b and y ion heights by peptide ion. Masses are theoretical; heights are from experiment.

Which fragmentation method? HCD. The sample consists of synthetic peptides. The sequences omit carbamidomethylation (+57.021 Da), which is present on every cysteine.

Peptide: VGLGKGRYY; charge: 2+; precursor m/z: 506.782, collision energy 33
157.097 10 b2
182.081 5 y1
270.181 3 b3
327.203 1 b4
334.714 3 b7^2
343.685 6 y5^2
345.145 3 y2
372.195 32 y6^2
416.245 3 b8^2
428.737 35 y7^2
457.248 97 y8^2
501.246 2 y3
558.267 46 y4
668.420 2 b7
686.362 20 y5
743.383 100 y6
856.468 15 y7
913.489 26 y8

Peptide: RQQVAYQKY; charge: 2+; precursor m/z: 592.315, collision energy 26
182.081 4 y1
292.169 4 b5^2
310.176 31 y2
373.701 4 b6^2
413.226 3 b3
437.730 2 b7^2
438.235 6 y3
501.778 7 b8^2
512.294 10 b4
583.331 38 b5
601.298 4 y4
672.335 3 y5
746.394 34 b6
874.453 100 b7
1002.548 5 b8
1027.521 1 y8

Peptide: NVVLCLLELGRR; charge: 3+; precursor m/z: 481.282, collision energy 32
175.119 5 y1
214.119 11 b2
251.166 1 y4^2
313.187 3 b3
372.230 2 y6^2
428.772 5 y7^2
501.326 3 y4
508.787 20 y8^2
565.329 48 y9^2
614.863 100 y10^2
630.368 2 y5
664.398 5 y11^2
743.452 1 y6
1054.597 1 b9

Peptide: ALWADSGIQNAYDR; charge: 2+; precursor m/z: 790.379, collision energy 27
175.119 18 y1
185.128 22 b2
290.146 18 y2
371.208 71 b3
440.220 2 y7^2
442.245 34 b4
453.209 27 y3
512.246 3 y9^2
524.246 19 y4
557.272 15 b5
569.760 3 y10^2
605.278 3 y11^2
638.289 40 y5
644.304 11 b6
698.318 87 y12^2
701.325 13 b7
754.860 4 y13^2
766.348 66 y6
814.409 9 b8
879.432 20 y7
936.453 58 y8
942.468 3 b9
1023.485 64 y9
1056.511 1 b10
1127.548 4 b11
1138.512 100 y10
1209.549 81 y11
1395.629 19 y12

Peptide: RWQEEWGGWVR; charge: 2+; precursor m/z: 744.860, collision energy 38
175.119 100 y1
274.187 9 y2
343.188 9 b2
460.267 5 y3
471.246 6 b3
486.720 2 b7^2
515.230 3 b8^2
517.288 7 y4
574.310 19 y5
600.289 18 b4
608.270 3 b9^2
729.331 29 b5
760.389 38 y6
889.432 19 y7
915.411 6 b6
972.432 9 b7
1018.474 16 y8
1029.454 50 b8
1146.533 20 y9
1215.533 20 b9
1314.601 6 b10
1332.612 24 y10

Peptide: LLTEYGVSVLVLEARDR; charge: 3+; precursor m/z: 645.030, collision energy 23
175.119 1 y1
227.175 21 b2
328.223 3 b3
457.266 2 b4
579.336 3 y10^2
620.329 1 b5
628.870 3 y11^2
657.380 21 y12^2
738.912 25 y13^2
803.433 16 y14^2
853.957 100 y15^2
910.499 8 y16^2

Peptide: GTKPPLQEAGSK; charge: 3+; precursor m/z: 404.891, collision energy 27
147.113 18 y1
159.076 27 b2
192.616 1 b4^2
234.145 16 y2
241.142 22 b5^2
287.171 10 b3
291.166 44 y3
297.684 6 b6^2
310.156 5 y6^2
361.713 4 b7^2
362.203 78 y4
384.224 73 b4
415.224 9 y8^2
463.751 100 y9^2
481.277 30 b5
491.246 97 y5
527.798 80 y10^2
594.361 41 b6
619.305 75 y6
722.420 9 b7
732.389 9 y7
829.441 36 y8
851.462 1 b8
926.494 18 y9

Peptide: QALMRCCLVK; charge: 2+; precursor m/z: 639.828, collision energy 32
147.113 100 y1
200.103 23 b2
246.181 50 y2
313.187 18 b3
359.265 6 y3
380.683 21 b6^2
460.699 32 b7^2
517.241 17 b8^2
519.296 4 y4
540.280 13 y8^2
566.775 8 b9^2
575.798 16 y9^2
600.329 7 b5
679.327 11 y5
760.359 7 b6
835.428 14 y6
920.390 27 b7
966.468 20 y7
1033.474 57 b8
1079.552 32 y8
1132.542 53 b9
1150.589 20 y9

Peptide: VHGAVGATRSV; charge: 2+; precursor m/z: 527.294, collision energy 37
205.118 1 y2
237.135 49 b2
294.156 13 b3
361.219 1 y3
365.193 10 b4
462.267 2 y4
464.262 1 b5
468.754 4 b10^2
477.759 35 y10^2
533.304 3 y5
590.326 24 y6
689.394 17 y7
760.431 16 y8
817.453 100 y9
954.512 2 y10

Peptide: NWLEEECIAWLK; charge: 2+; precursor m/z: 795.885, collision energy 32
147.113 24 y1
260.197 31 y2
301.130 100 b2
414.214 58 b3
446.276 49 y3
517.313 46 y4
543.256 6 b4
630.397 11 y5
672.299 2 b5
790.428 22 y6
919.471 25 y7
961.372 2 b7
1048.513 45 y8
1145.493 3 b9
1177.556 88 y9
1290.640 82 y10

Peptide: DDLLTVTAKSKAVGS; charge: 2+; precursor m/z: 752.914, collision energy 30
163.071 4 y2
231.061 13 b2
262.140 5 y3
333.177 3 y4
344.145 100 b3
424.745 3 y9^2
457.229 22 b4
461.272 6 y5
474.280 5 y10^2
524.803 20 y11^2
548.304 11 y6
558.277 19 b5
581.346 16 y12^2
622.348 12 b12^2
637.888 9 y13^2
657.345 3 b6
671.882 9 b13^2
676.399 12 y7
695.401 2 y14^2
700.393 2 b14^2
747.436 14 y8
848.484 37 y9
947.552 19 y10
1044.557 2 b10
1048.600 30 y11
1161.684 6 y12
1172.652 3 b11
1243.689 3 b12

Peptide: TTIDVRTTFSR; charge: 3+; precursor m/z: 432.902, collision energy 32
175.119 3 y1
203.103 8 b2
262.151 1 y2
384.212 2 y6^2
409.219 1 y3
433.746 100 y7^2
491.259 29 y8^2
510.267 2 y4
547.801 40 y9^2
598.325 26 y10^2
611.315 7 y5

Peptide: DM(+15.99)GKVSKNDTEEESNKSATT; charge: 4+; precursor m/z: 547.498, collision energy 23
120.066 51 y1
221.113 8 y2
263.070 3 b2
354.680 5 y7^2
407.852 3 b11^3
448.186 3 b4
450.866 10 b12^3
493.880 21 b13^3
507.277 5 y5
522.891 5 b14^3
611.274 10 b11^2
621.320 10 y6
632.614 3 b17^3
656.281 41 y12^2
675.796 18 b12^2
689.976 100 b19^3
708.352 18 y7
740.317 21 b13^2
783.833 5 b14^2
837.395 5 y8
840.854 5 b15^2